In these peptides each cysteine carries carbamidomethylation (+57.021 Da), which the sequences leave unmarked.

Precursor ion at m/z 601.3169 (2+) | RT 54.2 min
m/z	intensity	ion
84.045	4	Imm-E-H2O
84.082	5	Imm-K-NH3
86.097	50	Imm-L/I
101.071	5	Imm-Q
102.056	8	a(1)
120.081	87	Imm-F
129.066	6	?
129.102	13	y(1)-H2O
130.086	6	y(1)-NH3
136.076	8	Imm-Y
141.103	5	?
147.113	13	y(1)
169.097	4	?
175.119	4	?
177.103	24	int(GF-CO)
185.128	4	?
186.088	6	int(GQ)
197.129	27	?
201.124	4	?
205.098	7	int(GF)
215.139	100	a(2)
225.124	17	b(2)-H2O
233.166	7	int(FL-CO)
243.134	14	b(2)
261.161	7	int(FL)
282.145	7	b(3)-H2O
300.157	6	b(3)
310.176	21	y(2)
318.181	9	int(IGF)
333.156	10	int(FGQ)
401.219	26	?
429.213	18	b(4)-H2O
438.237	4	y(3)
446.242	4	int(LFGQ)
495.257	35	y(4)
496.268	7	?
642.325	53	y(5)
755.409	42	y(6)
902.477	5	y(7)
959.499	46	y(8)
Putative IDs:
1. EIGFLFGQYK (0.99)
Modifications: none; Formula: C59H84N12O15; Calculated monoisotopic mass: 1200.6179 Da; Precursor error: +1.1 ppm; Explained intensity: 88%; Cleavages seen: 8 of 9; Measured neutral mass: 1200.619 Da; Order not fixed by the main ion series: E1-I2

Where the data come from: Digestion was done with trypsin.